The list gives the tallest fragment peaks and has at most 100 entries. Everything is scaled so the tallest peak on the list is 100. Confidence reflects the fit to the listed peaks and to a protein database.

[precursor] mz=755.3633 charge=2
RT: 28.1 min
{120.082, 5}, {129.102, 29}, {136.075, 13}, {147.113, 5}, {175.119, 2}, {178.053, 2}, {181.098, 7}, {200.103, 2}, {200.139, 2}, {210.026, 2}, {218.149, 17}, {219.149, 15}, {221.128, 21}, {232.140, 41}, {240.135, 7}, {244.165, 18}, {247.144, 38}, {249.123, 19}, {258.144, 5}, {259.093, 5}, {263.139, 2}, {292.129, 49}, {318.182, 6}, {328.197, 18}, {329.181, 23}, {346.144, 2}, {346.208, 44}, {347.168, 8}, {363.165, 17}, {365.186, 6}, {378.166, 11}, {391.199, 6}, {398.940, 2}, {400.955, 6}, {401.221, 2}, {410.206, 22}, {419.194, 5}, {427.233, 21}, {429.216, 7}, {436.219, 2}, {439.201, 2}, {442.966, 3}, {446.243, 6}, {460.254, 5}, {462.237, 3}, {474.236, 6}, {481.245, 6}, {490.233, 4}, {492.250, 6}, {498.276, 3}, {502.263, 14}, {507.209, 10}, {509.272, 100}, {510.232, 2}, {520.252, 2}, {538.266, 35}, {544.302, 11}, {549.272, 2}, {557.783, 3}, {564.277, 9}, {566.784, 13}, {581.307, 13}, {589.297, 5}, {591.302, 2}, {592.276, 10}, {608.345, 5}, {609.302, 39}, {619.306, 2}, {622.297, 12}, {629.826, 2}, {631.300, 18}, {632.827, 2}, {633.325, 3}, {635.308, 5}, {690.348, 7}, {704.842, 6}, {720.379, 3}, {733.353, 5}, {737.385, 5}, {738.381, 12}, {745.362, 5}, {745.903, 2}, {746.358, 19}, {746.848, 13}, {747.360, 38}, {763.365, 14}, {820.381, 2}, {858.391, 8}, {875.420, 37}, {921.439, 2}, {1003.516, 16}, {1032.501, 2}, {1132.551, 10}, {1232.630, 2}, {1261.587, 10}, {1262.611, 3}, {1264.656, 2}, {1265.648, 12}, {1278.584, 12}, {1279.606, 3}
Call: TFEEKQGTEIDGR (high, 99%)
Formula: C63H100N18O25
Mass error: +0.9 ppm
Bond coverage: 12 of 12
Protein's organism: Homo sapiens
Precursor neutral mass: 1508.712 Da
Order taken from the database: none
Peak assignments:
y1 +R: 175.119
y2 +G: 232.140
y3 +D: 347.168
y4 +I: 460.254
y5 +E: 589.297
y6 +T: 690.348
y7 +G: 747.360
y8 +Q: 875.420
y9 +K: 1003.516
y9^2: 502.263
y10 +E: 1132.551
y10^2: 566.784
y11 +E: 1261.587
y11^2: 631.300
y12^2 +F: 704.842
b2 +TF: 249.123
b3 +E: 378.166
b4 +E: 507.209
b5 +K: 635.308
b6 +Q: 763.365
b7 +G: 820.381
b8 +T: 921.439
b11 +EID: 1278.584
y7-H2O^2: 365.186
y8-NH3: 858.391
y8-H2O^2: 429.216
y10-H2O^2: 557.783
y11-H2O^2: 622.297
b6-H2O: 745.362
a2: 221.128
parent-H2O^2: 746.358
parent-NH3^2: 746.848
imm F: 120.082

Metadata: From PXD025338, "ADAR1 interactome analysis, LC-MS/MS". The sample was obtained from Homo sapiens. Conditions of this sample: strain: HEK-293T; material: cells. Peptides were generated by digestion with trypsin. For these measurements the instrument was Q Exactive and fragmentation was done by HCD.